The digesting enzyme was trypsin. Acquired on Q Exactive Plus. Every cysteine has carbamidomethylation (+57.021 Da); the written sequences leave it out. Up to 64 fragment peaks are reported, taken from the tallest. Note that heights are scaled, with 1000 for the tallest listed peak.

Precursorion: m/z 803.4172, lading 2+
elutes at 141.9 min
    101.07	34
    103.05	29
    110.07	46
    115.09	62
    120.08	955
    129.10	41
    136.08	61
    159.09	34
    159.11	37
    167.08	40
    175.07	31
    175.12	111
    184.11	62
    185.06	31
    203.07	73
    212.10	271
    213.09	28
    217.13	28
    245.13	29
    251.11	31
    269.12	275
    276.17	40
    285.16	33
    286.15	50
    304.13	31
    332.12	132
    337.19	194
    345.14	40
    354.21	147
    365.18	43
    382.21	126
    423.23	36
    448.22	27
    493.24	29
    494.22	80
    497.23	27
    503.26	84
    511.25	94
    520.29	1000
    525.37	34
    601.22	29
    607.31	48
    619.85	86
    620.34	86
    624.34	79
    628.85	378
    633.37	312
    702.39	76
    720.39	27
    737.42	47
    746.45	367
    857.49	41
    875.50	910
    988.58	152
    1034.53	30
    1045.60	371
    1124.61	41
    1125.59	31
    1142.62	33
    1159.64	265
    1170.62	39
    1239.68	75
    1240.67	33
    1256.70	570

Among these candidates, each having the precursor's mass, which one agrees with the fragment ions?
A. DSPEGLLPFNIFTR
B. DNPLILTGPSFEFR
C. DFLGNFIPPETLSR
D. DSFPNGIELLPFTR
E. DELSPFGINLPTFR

Candidate D, DSFPNGIELLPFTR.

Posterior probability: 0.99
Peak assignments: y1 (175.12), y2 (276.17), y3 (423.23), y4 (520.29), y5 (633.37), y6 (746.45), y7 (875.50), y8 (988.58), y9 (1045.60), y10 (1159.64), y11 (1256.70), y11++ (628.85), y12++ (702.39), b2 (203.07), y4-NH3 (503.26), y7-H2O (857.49), y10-NH3 (1142.62), y11-NH3 (1239.68), y11-H2O++ (619.85), y11-NH3++ (620.34), b2-H2O (185.06), b3-H2O (332.12), b6-NH3 (601.22), a2 (175.07), PN-CO internal (184.11), PN internal (212.10), FP-CO internal (217.13), FP internal (245.13), PNG internal (269.12), NGI internal (285.16), PNGI internal (382.21), PNGIE internal (511.25), PNGIEL internal (624.34), immonium F (120.08)